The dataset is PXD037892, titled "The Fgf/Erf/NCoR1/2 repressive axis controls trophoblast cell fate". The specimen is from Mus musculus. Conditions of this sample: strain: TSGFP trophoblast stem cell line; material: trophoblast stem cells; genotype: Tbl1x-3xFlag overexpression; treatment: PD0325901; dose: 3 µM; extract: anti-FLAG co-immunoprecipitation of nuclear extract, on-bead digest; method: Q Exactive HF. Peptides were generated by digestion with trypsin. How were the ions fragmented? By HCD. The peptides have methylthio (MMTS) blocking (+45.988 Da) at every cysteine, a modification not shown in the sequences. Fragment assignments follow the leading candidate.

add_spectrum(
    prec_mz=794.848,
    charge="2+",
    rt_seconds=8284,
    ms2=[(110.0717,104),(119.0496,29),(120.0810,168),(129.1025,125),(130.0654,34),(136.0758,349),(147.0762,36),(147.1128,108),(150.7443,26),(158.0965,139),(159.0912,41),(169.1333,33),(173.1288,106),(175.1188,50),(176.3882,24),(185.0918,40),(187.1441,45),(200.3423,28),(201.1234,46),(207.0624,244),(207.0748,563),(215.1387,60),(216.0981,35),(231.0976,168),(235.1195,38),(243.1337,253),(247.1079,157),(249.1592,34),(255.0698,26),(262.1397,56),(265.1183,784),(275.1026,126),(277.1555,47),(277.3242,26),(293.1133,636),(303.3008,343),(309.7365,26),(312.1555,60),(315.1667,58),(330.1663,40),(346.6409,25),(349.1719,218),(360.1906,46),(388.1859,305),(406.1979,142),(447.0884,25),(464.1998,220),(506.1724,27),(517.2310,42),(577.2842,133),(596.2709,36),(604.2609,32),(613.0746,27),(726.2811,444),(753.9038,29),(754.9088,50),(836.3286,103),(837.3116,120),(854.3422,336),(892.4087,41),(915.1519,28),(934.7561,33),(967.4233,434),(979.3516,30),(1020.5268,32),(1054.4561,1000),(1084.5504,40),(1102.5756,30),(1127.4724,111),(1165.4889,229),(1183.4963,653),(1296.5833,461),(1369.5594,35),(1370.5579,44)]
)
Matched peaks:
m/z 147.1128: y1
m/z 262.1397: y2
m/z 349.1719: y3
m/z 464.1998: y4
m/z 577.2842: y5
m/z 726.2811: y6
m/z 854.3422: y7
m/z 967.4233: y8
m/z 1054.4561: y9
m/z 1183.4963: y10
m/z 1296.5833: y11
m/z 293.1133: b2
m/z 406.1979: b3
m/z 129.1025: y1-H2O
m/z 836.3286: y7-H2O
m/z 837.3116: y7-NH3
m/z 1165.4889: y10-H2O
m/z 275.1026: b2-H2O
m/z 388.1859: b3-H2O
m/z 517.2310: b4-H2O
m/z 604.2609: b5-H2O
m/z 265.1183: a2
m/z 173.1288: int(SL-CO)
m/z 201.1234: int(SL)
m/z 215.1387: int(LE-CO)
m/z 243.1337: int(LE)
m/z 249.1592: int(YL-CO)
m/z 277.1555: int(YL)
m/z 312.1555: int(LES-H2O)
m/z 330.1663: int(LES)
m/z 506.1724: int(QCLD)
m/z 136.0758: imm(Y)
Top candidate: EYLESLQCLDSDK
Estimated probability: 0.99
Molecular formula: C66H105N15O26S2 | Theoretical neutral mass: 1587.6797 Da | Explained intensity: 71% | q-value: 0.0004 | Protein: E3 SUMO-protein ligase RanBP2 (Ranbp2, Q9ERU9) | Protein's organism: Mus musculus | Observed mass: 1587.681 Da | Order taken from the database: E1-Y2